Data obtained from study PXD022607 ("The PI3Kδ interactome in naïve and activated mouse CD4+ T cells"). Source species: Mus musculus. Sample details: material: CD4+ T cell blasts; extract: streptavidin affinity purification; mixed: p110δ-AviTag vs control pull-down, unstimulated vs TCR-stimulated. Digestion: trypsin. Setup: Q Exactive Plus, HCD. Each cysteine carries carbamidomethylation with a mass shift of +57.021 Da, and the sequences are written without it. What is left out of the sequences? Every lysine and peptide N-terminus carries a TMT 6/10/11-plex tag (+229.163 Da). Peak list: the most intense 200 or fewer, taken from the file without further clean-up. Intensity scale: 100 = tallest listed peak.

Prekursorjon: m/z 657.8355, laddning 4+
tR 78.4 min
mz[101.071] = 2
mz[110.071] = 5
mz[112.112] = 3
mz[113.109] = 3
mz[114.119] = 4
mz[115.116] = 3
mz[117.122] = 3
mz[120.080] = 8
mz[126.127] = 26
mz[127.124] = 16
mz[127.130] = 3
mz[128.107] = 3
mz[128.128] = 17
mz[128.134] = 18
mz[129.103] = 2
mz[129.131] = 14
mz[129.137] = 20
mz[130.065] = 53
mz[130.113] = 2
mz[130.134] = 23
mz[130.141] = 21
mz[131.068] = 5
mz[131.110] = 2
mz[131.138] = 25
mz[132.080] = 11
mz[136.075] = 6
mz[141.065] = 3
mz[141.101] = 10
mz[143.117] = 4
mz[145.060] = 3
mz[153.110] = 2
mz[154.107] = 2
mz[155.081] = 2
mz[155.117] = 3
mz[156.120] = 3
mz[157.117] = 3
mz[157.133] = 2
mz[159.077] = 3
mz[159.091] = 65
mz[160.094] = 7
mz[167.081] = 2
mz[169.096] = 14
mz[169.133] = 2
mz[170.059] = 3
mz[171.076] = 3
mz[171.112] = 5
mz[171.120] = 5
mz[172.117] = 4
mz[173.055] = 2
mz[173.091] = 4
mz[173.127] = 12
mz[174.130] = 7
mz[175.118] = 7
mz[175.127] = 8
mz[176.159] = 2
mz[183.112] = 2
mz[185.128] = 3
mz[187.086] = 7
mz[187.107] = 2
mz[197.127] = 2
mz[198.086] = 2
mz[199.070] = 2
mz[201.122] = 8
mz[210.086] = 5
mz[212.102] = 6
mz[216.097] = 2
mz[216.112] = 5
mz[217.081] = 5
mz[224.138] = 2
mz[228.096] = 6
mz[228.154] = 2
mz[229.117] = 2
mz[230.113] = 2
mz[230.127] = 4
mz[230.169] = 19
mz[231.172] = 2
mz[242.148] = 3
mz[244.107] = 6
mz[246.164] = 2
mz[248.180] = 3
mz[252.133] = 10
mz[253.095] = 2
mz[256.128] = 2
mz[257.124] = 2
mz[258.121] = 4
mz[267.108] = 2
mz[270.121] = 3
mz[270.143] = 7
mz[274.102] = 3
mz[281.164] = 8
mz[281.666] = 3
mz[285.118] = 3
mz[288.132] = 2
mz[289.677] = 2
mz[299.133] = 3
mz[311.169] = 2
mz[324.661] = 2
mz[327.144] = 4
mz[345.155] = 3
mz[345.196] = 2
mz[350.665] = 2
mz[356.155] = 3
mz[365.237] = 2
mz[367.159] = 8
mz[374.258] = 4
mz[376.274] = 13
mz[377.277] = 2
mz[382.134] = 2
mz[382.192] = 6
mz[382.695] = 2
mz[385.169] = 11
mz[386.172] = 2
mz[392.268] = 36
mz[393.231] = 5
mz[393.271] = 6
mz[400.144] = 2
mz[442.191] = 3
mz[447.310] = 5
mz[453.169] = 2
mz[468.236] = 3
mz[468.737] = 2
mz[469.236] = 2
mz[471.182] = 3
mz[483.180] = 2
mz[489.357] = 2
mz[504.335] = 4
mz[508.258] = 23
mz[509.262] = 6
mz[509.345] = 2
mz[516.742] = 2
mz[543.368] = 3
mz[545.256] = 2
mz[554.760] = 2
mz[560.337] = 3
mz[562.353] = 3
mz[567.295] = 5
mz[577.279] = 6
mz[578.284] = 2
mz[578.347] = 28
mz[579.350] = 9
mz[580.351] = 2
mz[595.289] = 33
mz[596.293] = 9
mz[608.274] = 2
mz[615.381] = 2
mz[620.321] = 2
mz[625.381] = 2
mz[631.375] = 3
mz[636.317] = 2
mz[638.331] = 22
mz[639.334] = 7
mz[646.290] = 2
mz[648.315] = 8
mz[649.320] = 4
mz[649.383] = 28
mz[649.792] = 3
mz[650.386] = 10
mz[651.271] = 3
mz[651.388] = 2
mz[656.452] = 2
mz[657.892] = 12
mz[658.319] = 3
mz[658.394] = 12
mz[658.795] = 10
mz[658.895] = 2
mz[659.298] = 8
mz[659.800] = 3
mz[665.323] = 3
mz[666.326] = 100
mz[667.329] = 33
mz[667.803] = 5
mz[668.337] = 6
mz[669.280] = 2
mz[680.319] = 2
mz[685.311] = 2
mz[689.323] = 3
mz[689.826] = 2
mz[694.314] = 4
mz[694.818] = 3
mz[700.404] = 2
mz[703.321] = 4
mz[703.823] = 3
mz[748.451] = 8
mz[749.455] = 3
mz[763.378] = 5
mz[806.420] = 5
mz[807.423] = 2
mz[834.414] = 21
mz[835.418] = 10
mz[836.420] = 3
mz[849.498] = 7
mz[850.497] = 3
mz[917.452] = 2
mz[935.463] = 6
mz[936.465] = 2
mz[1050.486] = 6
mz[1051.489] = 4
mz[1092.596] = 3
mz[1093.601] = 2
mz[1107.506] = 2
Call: YDSAPATDGSGTALGWTVAW(ox)K [fairly high, 90%]
PTMs: oxidation on W20 | Molecular formula: C113[13C]8H180N26[15N]2O37 | Calculated monoisotopic mass: 2627.3273 Da | Precursor error: -5.5 ppm | Share of listed intensity explained: 67% | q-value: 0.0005 | Precursor neutral mass: 2627.313 Da | Order not fixed by the main ion series: S10-L14, G15-W16
Ions assigned: 376.274 = y1 | 578.347 = y2 | 289.677 = y2++ | 649.383 = y3 | 748.451 = y4 | 849.498 = y5 | 1092.596 = y7 | 509.262 = y18++++ | 393.231 = b1 | 508.258 = b2 | 595.289 = b3 | 666.326 = b4 | 763.378 = b5 | 834.414 = b6 | 935.463 = b7 | 1050.486 = b8 | 1107.506 = b9 | 560.337 = y2-H2O | 281.164 = y2-NH3++ | 631.375 = y3-H2O | 577.279 = b3-H2O | 648.315 = b4-H2O | 917.452 = b7-H2O | 365.237 = a1 | 567.295 = a3 | 638.331 = a4 | 806.420 = a6 | 141.065 = int(SA-H2O) | 141.101 = int(AP-CO) | 143.117 = int(LG-CO) | 145.060 = int(GS) | 155.081 = int(AT-H2O) | 157.133 = int(AL-CO) | 159.077 = int(SA) | 169.096 = int(AP) | 171.112 = int(LG) | 173.055 = int(DG) | 173.091 = int(AT) | 173.127 = int(TV-CO) | 183.112 = int(TV-H2O) | 185.128 = int(AL) | 199.070 = int(TD-H2O) | 201.122 = int(TV) | 212.102 = int(GTA-H2O) | 216.112 = int(GW-CO) | 217.081 = int(TD) | 230.113 = int(GTA) | 242.148 = int(ALG) | 244.107 = int(GW) | 252.133 = int(PAT-H2O) | 256.128 = int(SAP) | 270.121 = int(WT-H2O) | 270.143 = int(PAT) | 274.102 = int(DSA) | 288.132 = int(WT) | 327.144 = int(GWT-H2O) | 345.155 = int(GWT) | 385.169 = int(PATD) | 442.191 = int(PATDG) | 136.075 = Imm-Y | 159.091 = Imm-W | 230.169 = whole tag | 126.127 = reporter | 127.124 = reporter | 127.130 = reporter | 128.128 = reporter | 128.134 = reporter | 129.131 = reporter | 129.137 = reporter | 130.134 = reporter | 130.141 = reporter | 131.138 = reporter | 160.094 = Imm-W 13C | 231.172 = whole tag 13C | 281.666 = y2-NH3++ 13C | 377.277 = y1 13C | 386.172 = int(PATD) 13C | 578.284 = b3-H2O 13C | 579.350 = y2 13C | 580.351 = y2 13C2 | 596.293 = b3 13C | 639.334 = a4 13C | 649.320 = b4-H2O 13C | 650.386 = y3 13C | 651.388 = y3 13C2 | 667.329 = b4 13C | 668.337 = b4 13C2 | 749.455 = y4 13C | 807.423 = a6 13C | 835.418 = b6 13C | 836.420 = b6 13C2 | 850.497 = y5 13C | 936.465 = b7 13C | 1051.489 = b8 13C | 1093.601 = y7 13C